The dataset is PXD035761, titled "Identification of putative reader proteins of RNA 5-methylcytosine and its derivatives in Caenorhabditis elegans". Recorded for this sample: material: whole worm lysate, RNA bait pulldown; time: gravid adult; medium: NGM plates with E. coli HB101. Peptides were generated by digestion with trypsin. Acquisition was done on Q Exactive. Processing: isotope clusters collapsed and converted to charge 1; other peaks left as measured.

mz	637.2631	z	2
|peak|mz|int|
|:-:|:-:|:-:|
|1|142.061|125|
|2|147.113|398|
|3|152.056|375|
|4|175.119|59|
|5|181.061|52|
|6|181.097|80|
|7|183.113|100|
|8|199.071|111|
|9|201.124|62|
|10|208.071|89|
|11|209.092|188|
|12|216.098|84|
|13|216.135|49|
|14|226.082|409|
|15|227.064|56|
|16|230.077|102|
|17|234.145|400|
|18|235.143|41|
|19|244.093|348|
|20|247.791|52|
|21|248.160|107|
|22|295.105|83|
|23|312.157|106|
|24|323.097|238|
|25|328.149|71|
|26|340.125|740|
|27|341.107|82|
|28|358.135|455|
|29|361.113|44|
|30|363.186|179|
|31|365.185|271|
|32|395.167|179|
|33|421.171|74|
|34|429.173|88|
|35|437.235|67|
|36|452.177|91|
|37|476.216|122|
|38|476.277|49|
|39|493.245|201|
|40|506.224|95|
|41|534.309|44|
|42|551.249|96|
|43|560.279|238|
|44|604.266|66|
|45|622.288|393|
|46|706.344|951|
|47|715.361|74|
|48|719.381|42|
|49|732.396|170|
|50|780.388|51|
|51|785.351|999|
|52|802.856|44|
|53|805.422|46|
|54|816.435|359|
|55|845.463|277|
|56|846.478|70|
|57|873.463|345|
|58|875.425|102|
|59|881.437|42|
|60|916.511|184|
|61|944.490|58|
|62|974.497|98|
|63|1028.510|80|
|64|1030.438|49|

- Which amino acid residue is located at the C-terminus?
  Lysine (K)

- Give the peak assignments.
  785.351 -> y6, 340.125 -> b3-18, 358.135 -> b3, 226.082 -> b2-18, 234.145 -> y2, 147.113 -> y1, 622.288 -> y5, 244.093 -> b2, 365.185 -> y3, 493.245 -> y4, 476.216 -> y4-17, 216.098 -> a2, 341.107 -> b3-17, 421.171 -> internal YEQ, 227.064 -> b2-17, 1030.438 -> y8, 216.135 -> y2-18

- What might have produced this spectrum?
  ENNMYEQMSK (secure, 99%)

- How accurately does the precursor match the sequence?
  Using the theoretical m/z of 637.2630, one obtains an error of +0.1 ppm.

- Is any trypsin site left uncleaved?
  None were missed.